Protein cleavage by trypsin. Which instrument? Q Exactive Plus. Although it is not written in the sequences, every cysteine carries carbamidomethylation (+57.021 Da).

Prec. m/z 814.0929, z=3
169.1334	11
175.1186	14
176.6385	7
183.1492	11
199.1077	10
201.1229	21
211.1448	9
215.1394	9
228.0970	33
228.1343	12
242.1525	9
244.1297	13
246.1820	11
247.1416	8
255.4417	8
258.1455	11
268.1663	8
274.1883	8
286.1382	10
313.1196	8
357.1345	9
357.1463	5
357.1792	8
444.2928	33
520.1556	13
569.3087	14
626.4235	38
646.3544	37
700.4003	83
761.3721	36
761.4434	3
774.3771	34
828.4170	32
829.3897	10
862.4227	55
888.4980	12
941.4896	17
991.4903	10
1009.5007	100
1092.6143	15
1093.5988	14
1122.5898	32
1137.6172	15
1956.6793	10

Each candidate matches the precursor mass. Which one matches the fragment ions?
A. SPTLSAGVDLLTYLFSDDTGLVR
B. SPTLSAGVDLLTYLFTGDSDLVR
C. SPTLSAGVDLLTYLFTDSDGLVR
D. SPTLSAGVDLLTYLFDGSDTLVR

Answer: C
For the b and y ions, the match counts are 9 for A, 9 for B, 11 for C and 8 for D.

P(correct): 0.99
Annotated peaks: 175.1186 = y1, 274.1883 = y2, 444.2928 = y4, 646.3544 = y6, 761.3721 = y7, 862.4227 = y8, 1009.5007 = y9, 1122.5898 = y10, 286.1382 = b3, 828.4170 = b9, 941.4896 = b10, 991.4903 = y9-H2O, 1137.6172 = b12-H2O, 258.1455 = a3, 199.1077 = int PT, 201.1229 = int LS, 215.1394 = int TL, 228.1343 = int AGV